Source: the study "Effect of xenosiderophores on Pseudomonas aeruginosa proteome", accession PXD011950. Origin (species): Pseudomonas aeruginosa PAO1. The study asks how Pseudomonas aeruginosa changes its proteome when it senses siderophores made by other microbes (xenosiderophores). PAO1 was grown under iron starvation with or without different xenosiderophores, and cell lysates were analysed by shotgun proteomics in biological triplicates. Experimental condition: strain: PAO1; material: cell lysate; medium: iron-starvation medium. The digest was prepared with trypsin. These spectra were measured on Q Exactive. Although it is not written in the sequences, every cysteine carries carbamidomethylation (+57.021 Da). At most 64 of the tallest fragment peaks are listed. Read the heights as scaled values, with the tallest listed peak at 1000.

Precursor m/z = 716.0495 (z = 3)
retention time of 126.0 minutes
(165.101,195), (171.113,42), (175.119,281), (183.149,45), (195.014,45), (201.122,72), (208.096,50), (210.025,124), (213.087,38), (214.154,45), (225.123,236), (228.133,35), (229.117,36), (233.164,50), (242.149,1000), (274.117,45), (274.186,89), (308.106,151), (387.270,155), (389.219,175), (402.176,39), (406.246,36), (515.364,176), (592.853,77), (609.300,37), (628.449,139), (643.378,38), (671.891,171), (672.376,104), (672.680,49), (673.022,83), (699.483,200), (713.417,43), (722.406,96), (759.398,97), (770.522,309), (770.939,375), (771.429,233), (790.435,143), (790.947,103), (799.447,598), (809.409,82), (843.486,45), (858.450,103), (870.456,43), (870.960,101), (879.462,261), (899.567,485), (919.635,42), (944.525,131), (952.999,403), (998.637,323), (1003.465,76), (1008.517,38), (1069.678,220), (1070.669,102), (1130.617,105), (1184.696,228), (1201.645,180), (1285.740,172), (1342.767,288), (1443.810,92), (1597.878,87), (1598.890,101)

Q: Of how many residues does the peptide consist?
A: The peptide has 20 residues.

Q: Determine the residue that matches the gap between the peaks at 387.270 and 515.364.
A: A difference of 128.094 is observed; it matches lysine (K), residue mass 128.095.

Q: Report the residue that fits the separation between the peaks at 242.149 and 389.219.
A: The match is phenylalanine (F): gap 147.070, residue mass 147.068.

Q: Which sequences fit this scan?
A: IQFCGPTGTDAVEAALKLVR (confidence 99%)

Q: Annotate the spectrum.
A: 175.12 y1 | 274.19 y2 | 387.27 y3 | 515.36 y4 | 628.45 y5 | 699.48 y6 | 770.52 y7 | 899.57 y8 | 998.64 y9 | 1069.68 y10 | 1184.70 y11 | 592.85 y11^2 | 1285.74 y12 | 643.38 y12^2 | 1342.77 y13 | 671.89 y13^2 | 1443.81 y14 | 722.41 y14^2 | 770.94 y15^2 | 1597.88 y16 | 799.45 y16^2 | 879.46 y17^2 | 953.00 y18^2 | 242.15 b2 | 389.22 b3 | 790.44 y16-H2O^2 | 790.95 y16-NH3^2 | 870.46 y17-H2O^2 | 870.96 y17-NH3^2 | 1008.52 y19-NH3^2 | 225.12 b2-NH3 | 214.15 a2 | 171.11 int. AV | 201.12 int. VE-CO | 229.12 int. VE | 308.11 int. FC | 1598.89 y16 M+1

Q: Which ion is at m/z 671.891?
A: What appears at m/z 671.891 is y13^2, namely the last 13 residues (GTDAVEAALKLVR), charge 2+.

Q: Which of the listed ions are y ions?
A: y1, y2, y3, y4, y5, y6, y7, y8, y9, y10, y11, y12, y13, y14, y15, y16, y17 and y18.